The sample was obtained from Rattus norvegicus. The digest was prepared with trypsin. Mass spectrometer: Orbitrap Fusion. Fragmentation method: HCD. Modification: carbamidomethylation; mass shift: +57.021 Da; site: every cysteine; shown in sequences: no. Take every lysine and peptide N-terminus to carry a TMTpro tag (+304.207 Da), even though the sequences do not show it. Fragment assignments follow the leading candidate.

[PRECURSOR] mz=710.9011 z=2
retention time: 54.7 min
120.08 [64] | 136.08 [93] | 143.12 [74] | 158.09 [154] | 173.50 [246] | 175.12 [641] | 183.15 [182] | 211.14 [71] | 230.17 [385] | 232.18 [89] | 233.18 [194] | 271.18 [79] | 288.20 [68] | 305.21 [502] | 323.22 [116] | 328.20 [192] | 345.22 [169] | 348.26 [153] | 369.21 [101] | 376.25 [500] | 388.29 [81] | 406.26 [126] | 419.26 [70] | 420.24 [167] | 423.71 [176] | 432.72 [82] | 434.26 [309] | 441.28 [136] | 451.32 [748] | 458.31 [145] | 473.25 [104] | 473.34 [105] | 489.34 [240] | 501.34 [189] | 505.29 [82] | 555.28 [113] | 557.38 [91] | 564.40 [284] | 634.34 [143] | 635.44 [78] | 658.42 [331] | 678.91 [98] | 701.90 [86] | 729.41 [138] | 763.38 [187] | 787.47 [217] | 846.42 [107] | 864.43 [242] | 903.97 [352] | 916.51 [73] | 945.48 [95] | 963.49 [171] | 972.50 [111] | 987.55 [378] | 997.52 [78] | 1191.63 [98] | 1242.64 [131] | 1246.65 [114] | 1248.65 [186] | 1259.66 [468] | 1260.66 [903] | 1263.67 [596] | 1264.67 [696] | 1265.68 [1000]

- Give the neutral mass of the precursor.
  The value is 1419.788 Da, the product of (m/z − 1.00728) and 2.

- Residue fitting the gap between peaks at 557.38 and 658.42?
  For a gap of 101.04, the match is threonine (T), with residue mass 101.05.

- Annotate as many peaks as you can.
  [(175.12, "y1"), (288.20, "y2"), (345.22, "y3"), (458.31, "y4"), (557.38, "y5"), (658.42, "y6"), (787.47, "y7"), (916.51, "y8"), (987.55, "y9"), (434.26, "b1"), (505.29, "b2"), (634.34, "b3"), (763.38, "b4"), (864.43, "b5"), (963.49, "b6"), (158.09, "y1-NH3"), (271.18, "y2-NH3"), (328.20, "y3-NH3"), (441.28, "y4-NH3"), (846.42, "b5-H2O"), (945.48, "b6-H2O"), (406.26, "a1"), (701.90, "precursor-H2O^2"), (305.21, "whole tag")]

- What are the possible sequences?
  EAEETVLGLR
Posterior probability: 99%